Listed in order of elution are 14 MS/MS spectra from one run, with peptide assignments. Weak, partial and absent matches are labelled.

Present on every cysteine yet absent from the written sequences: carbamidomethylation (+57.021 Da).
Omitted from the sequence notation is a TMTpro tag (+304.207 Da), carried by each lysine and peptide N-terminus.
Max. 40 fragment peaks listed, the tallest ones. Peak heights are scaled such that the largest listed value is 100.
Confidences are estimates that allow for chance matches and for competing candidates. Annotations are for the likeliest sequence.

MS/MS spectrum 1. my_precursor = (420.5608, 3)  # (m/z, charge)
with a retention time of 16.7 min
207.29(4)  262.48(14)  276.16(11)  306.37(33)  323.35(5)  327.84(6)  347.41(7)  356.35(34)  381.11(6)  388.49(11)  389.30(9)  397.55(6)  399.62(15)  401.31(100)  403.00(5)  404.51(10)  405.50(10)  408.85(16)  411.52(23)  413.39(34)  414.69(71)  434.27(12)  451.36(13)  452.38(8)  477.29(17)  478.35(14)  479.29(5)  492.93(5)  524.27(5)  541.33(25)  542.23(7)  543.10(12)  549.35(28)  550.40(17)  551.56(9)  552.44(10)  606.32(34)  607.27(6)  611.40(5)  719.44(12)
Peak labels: 276.16 -> y2; 413.39 -> y3; 207.29 -> y3^2; 541.33 -> y4; 327.84 -> y5^2; 356.35 -> y6^2; 434.27 -> b1; 549.35 -> b2; 606.32 -> b3; 719.44 -> b4; 492.93 -> b6^2; 524.27 -> y4-NH3; 347.41 -> y6-H2O^2; 414.69 -> prec-H2O^3; 542.23 -> y4+i; 607.27 -> b3+i
Best match: EN(+0.98)GLQHTR
Conf.: secure, 99%
Mods: deamidation on N2

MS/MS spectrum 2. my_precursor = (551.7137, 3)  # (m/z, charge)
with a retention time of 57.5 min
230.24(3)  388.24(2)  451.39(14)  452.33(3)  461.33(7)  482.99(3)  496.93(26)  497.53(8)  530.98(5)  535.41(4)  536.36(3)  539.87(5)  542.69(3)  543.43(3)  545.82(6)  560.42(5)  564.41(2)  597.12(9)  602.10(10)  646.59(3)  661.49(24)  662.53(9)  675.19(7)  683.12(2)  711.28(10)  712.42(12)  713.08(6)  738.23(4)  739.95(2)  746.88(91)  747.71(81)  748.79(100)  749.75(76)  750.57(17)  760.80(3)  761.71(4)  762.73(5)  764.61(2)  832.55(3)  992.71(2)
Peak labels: 451.39 -> y1; 564.41 -> y2; 661.49 -> y3; 597.12 -> y5^2; 646.59 -> y6^2; 461.33 -> b2; 560.42 -> b3; 992.71 -> b4; 496.93 -> b4^2; 602.10 -> b6^2; 452.33 -> y1+i; 662.53 -> y3+i
Best match: GVVKPLK
Conf.: probable, 90%
Mods: only the fixed ones

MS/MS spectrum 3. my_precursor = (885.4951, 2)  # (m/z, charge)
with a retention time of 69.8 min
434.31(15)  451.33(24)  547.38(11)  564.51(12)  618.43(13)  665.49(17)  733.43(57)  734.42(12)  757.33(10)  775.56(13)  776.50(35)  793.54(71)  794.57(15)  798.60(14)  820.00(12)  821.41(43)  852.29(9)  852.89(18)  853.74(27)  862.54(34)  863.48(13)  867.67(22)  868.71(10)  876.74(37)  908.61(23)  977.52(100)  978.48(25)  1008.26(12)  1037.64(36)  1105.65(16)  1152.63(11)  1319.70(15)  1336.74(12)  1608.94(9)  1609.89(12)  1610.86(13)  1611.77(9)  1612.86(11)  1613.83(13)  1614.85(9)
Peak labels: 451.33 -> y1; 564.51 -> y2; 665.49 -> y3; 793.54 -> y4; 908.61 -> y5; 1037.64 -> y6; 1152.63 -> y7; 1336.74 -> y9; 434.31 -> b1; 547.38 -> b2; 618.43 -> b3; 733.43 -> b4; 862.54 -> b5; 977.52 -> b6; 1105.65 -> b7; 1319.70 -> b9; 775.56 -> y4-H2O; 776.50 -> y4-NH3; 876.74 -> prec-H2O^2; 734.42 -> b4+i; 794.57 -> y4+i; 863.48 -> b5+i; 978.48 -> b6+i
Best match: ELADEN(+0.98)QTLK
Conf.: secure, 99%
Mods: deamidation on N6

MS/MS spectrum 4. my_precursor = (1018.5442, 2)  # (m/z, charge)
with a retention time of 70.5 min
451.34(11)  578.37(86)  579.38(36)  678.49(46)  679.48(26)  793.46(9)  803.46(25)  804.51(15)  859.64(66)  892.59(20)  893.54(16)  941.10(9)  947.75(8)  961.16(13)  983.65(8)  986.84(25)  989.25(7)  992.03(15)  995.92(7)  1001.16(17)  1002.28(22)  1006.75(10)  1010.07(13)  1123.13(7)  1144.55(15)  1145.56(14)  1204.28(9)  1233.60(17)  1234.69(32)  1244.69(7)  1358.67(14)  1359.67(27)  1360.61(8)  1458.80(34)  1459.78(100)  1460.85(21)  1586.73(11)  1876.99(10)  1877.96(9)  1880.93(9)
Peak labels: 451.34 -> y1; 678.49 -> y4; 793.46 -> y5; 892.59 -> y6; 1233.60 -> y9; 1458.80 -> y11; 578.37 -> b3; 803.46 -> b5; 1144.55 -> b8; 1358.67 -> b10; 579.38 -> b3+i; 679.48 -> y4+i; 804.51 -> b5+i
Best match: ASDPQPEDVDGGLK
Conf.: probable, 90%
Mods: only the fixed ones

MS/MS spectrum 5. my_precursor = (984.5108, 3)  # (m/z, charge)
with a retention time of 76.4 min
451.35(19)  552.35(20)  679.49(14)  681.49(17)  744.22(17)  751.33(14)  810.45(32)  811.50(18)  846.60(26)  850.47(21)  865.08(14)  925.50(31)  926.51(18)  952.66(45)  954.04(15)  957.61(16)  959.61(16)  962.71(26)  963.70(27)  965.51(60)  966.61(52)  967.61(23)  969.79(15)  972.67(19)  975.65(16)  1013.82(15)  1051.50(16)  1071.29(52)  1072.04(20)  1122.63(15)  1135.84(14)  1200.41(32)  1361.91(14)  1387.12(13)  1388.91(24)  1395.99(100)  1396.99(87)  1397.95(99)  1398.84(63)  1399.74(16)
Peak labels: 451.35 -> y1; 552.35 -> y2; 681.49 -> y3; 810.45 -> y4; 925.50 -> y5; 679.49 -> y6^2; 744.22 -> y7^2; 865.08 -> y9^2; 1051.50 -> y12^2; 751.33 -> b4; 850.47 -> b5; 965.51 -> b6; 1013.82 -> b12^2; 1071.29 -> b13^2; 1135.84 -> b14^2; 1200.41 -> b15^2; 811.50 -> y4+i; 926.51 -> y5+i
Best match: GCTQVDQEIEEKDEETK via the M+1 peak
Conf.: secure, 98%
Mods: only the fixed ones

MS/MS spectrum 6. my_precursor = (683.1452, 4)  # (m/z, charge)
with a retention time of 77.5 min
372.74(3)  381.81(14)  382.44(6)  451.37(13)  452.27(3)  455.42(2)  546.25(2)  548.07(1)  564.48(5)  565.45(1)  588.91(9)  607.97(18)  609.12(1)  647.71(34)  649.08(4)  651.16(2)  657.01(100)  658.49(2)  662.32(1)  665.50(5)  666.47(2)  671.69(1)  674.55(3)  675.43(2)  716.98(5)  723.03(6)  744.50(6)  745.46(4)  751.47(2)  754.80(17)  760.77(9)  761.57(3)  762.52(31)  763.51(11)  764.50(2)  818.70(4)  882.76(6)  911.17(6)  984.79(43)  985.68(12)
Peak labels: 451.37 -> y1; 762.52 -> b8^2; 658.49 -> b3-H2O; 452.27 -> y1+i
Best match: EELSQAEKDLAVLQDK via the M+1 peak
Conf.: uncertain, 45%
Could also be: GIRRSDQALFPEFSGLSLK (outside chance, 10%)

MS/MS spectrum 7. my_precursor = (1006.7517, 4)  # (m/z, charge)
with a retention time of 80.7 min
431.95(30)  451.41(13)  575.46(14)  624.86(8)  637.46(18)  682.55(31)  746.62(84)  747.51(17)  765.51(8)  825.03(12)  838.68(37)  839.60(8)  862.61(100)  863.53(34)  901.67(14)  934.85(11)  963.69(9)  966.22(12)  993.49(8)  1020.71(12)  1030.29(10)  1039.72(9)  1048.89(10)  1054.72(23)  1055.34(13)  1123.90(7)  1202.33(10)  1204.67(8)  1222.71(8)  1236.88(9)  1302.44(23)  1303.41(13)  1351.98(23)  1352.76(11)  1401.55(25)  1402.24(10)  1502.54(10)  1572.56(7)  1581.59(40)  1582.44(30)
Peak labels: 451.41 -> y1; 637.46 -> y3; 765.51 -> y4; 862.61 -> y5; 431.95 -> y5^2; 963.69 -> y6; 1020.71 -> y7; 1222.71 -> y9; 575.46 -> b7^2; 624.86 -> b8^2; 682.55 -> b9^2; 746.62 -> b10^2; 838.68 -> b12^2; 966.22 -> b15^2; 1030.29 -> b16^2; 1202.33 -> b19^2; 1302.44 -> b21^2; 1351.98 -> b22^2; 1401.55 -> b23^2; 1502.54 -> b25^2; 1581.59 -> b27^2; 1204.67 -> y9-H2O; 1236.88 -> b20-H2O^2; 1572.56 -> b27-H2O^2; 863.53 -> y5+i
Best match: REESPMDVDQPSPSAQDTQSIVVSDGTPQGEK via the M+1 peak
Conf.: probable, 90%
Mods: only the fixed ones

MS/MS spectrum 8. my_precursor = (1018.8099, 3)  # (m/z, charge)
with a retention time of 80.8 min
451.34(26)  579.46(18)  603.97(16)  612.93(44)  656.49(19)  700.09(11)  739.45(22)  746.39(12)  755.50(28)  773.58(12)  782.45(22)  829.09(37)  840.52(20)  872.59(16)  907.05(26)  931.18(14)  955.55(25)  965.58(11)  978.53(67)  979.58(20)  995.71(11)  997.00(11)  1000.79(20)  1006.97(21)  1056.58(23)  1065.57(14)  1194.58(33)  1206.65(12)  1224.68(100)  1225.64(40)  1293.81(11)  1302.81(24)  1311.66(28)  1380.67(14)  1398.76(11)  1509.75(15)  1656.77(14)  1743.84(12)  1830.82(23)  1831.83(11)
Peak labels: 451.34 -> y1; 579.46 -> y3; 739.45 -> y4; 840.52 -> y5; 955.55 -> y6; 1056.58 -> y7; 1224.68 -> y9; 612.93 -> y9^2; 1311.66 -> y10; 656.49 -> y10^2; 1398.76 -> y11; 700.09 -> y11^2; 773.58 -> y12^2; 931.18 -> y15^2; 995.71 -> y16^2; 782.45 -> b4; 978.53 -> b6; 1065.57 -> b7; 1194.58 -> b8; 1380.67 -> b10; 1509.75 -> b11; 755.50 -> b11^2; 1656.77 -> b12; 829.09 -> b12^2; 1743.84 -> b13; 872.59 -> b13^2; 1830.82 -> b14; 1206.65 -> y9-H2O; 746.39 -> b11-H2O^2; 907.05 -> b14-H2O^2; 1293.81 -> b22-H2O^2 or y10-H2O; 1302.81 -> b22^2 or y22-NH3^2; 979.58 -> b6+i; 1225.64 -> y9+i; 1831.83 -> b14+i
Best match: ETCSPVSEGEEFSSPATN(+0.98)TCGAK
Conf.: secure, 98%
Mods: deamidation on N18

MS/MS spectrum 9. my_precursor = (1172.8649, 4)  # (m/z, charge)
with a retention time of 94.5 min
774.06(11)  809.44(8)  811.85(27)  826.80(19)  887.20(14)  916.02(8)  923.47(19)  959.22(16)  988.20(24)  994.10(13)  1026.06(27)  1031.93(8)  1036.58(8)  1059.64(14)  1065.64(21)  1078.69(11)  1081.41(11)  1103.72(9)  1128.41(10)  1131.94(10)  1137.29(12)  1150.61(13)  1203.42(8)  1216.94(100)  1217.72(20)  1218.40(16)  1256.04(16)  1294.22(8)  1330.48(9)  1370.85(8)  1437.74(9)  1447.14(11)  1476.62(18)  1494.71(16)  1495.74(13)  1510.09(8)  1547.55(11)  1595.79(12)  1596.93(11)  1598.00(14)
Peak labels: 809.44 -> y7; 923.47 -> y8; 1036.58 -> y9; 1150.61 -> y10; 1437.74 -> y13; 1494.71 -> y14; 1595.79 -> y15; 826.80 -> b10^2; 1081.41 -> b15^2; 1131.94 -> b16^2; 1216.94 -> b18^2; 887.20 -> b20^3; 916.02 -> b21^3; 1447.14 -> b22^2; 994.10 -> b23^3; 1031.93 -> b24^3; 1137.29 -> b28^3; 1495.74 -> y14+i
Best match: KVEAVSSSVRPGNLQTGLPESFSLTGGTENLNTETTDSR via the M+1 peak
Conf.: favoured, 80%

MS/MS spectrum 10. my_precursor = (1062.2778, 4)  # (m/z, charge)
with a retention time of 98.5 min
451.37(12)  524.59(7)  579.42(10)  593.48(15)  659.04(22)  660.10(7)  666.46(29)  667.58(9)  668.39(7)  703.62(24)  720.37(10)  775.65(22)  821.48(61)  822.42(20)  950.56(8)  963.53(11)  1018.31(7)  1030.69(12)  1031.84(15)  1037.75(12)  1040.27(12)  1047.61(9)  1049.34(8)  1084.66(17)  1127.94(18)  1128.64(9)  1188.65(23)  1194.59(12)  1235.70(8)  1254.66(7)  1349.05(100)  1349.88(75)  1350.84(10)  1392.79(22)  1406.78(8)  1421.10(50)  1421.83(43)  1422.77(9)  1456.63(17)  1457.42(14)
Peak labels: 451.37 -> y1; 579.42 -> y2; 666.46 -> y3; 950.56 -> y6; 1037.75 -> y7; 1127.94 -> y18^2; 1349.05 -> y22^2; 1421.10 -> y24^2; 1456.63 -> y25^2; 720.37 -> b4; 821.48 -> b5; 1047.61 -> b7; 524.59 -> b7^2; 703.62 -> b11^2; 775.65 -> b13^2; 1040.27 -> b18^2; 1194.59 -> b21^2; 667.58 -> y3+i; 822.42 -> b5+i
Best match: SAQETPESSLAGSPDTESPVLVNDYEAESGNISQK via the M+1 peak
Conf.: favoured, 80%
Could also be: SAQETPESSLAGSPDTESPVLVN(+0.98)DYEAESGNISQK (outside chance, 10%)

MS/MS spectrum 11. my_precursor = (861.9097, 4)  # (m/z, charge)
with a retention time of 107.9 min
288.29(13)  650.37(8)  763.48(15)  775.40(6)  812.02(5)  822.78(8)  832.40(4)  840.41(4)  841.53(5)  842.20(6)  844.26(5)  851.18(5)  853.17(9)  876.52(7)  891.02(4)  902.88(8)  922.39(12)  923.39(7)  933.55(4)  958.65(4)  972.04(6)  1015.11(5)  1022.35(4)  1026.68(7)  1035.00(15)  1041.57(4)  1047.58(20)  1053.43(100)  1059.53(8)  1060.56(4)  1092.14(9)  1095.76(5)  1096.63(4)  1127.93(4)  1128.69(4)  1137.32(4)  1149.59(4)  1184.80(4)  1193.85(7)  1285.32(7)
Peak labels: 288.29 -> y2; 775.40 -> y6; 922.39 -> y7; 1059.53 -> y8; 1026.68 -> y18^2; 1092.14 -> y19^2; 1285.32 -> y23^2; 650.37 -> b3; 763.48 -> b4; 876.52 -> b5; 933.55 -> b6; 1149.59 -> b8; 822.78 -> b12^2; 958.65 -> b15^2; 1137.32 -> b19^2; 1193.85 -> b20^2; 1053.43 -> b26^3; 1041.57 -> y8-H2O; 1184.80 -> b20-H2O^2; 923.39 -> y7+i; 1060.56 -> y8+i
Best match: ESELLGTDLMNDEAAQAGTLHFNEEDLR with a sodium ion in place of a proton (+21.982 Da); the site is not settled
Conf.: uncertain, 40%

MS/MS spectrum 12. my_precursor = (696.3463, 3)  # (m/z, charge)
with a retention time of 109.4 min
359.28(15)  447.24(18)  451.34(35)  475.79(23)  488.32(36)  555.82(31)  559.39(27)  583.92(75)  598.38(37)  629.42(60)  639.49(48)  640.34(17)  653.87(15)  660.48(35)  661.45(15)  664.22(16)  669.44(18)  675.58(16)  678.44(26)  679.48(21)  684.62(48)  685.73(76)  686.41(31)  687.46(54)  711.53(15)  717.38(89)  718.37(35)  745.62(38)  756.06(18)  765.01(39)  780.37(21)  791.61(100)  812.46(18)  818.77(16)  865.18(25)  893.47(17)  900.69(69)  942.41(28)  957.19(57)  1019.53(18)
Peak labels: 359.28 -> y3; 488.32 -> y4; 559.39 -> y5; 660.48 -> y6; 717.38 -> y7; 780.37 -> b4; 893.47 -> b5; 629.42 -> b8^2; 685.73 -> b9^2; 765.01 -> b11^2; 865.18 -> b13^2; 900.69 -> b14^2; 957.19 -> b15^2; 756.06 -> b11-H2O^2; 791.61 -> b12-H2O^2; 661.45 -> y6+i; 718.37 -> y7+i
Best match: CADELGCFLGTAEALR
Conf.: secure, 99%
Mods: only the fixed ones

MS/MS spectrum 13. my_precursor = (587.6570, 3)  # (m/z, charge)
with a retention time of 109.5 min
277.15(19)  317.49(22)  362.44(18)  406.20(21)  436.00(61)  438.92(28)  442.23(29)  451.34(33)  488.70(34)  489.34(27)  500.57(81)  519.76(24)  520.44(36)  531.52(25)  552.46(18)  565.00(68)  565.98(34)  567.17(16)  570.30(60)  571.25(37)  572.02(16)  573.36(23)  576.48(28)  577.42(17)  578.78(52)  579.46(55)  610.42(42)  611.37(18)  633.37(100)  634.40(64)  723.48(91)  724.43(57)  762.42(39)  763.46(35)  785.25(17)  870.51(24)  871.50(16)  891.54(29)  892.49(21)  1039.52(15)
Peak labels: 633.37 -> y5; 317.49 -> y5^2; 762.42 -> y6; 891.54 -> y7; 519.76 -> y8^2; 576.48 -> y9^2; 610.42 -> b3; 723.48 -> b4; 362.44 -> b4^2; 870.51 -> b5; 500.57 -> b6^2; 565.00 -> b7^2; 785.25 -> b11-H2O^2; 611.37 -> b3+i; 871.50 -> b5+i; 892.49 -> y7+i
Best match: AAYIFEEPFTIR
Conf.: probable, 90%
Mods: only the fixed ones

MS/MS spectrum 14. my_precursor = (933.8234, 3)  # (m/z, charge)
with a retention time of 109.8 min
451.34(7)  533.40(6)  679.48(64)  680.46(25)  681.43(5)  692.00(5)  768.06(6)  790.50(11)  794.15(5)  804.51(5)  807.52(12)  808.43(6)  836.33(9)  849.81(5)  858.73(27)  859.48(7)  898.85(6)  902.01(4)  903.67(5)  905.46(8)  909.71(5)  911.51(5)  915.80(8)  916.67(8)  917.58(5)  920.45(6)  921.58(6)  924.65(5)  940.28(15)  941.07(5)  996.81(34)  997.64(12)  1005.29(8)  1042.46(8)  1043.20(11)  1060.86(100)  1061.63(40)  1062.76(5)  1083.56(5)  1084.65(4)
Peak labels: 451.34 -> y1; 679.48 -> y3; 807.52 -> y4; 920.45 -> y5; 1083.56 -> y6; 794.15 -> b10^2; 858.73 -> b11^2; 940.28 -> b12^2; 996.81 -> b13^2; 1060.86 -> b14^2; 790.50 -> y4-NH3; 680.46 -> y3+i; 808.43 -> y4+i; 1084.65 -> y6+i
Best match: INDHICEITWEYLQPMK via the M+1 peak
Conf.: probable, 85%
Could also be: IN(+0.98)DHICEITWEYLQPMK (outside chance, 5%)
Mods: only the fixed ones

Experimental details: The sample was prepared from Rattus norvegicus. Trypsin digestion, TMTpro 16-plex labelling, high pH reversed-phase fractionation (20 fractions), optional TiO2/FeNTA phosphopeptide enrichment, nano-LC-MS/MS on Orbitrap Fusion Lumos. Sample conditions: material: neurointermediate lobe of pituitary; strain: Sprague Dawley; fraction: 10. Enzyme used for proteolysis: trypsin. MS2 spectra: CID, acquired on Orbitrap Fusion Lumos. MS2 resolution: low (0.5 m/z tolerance).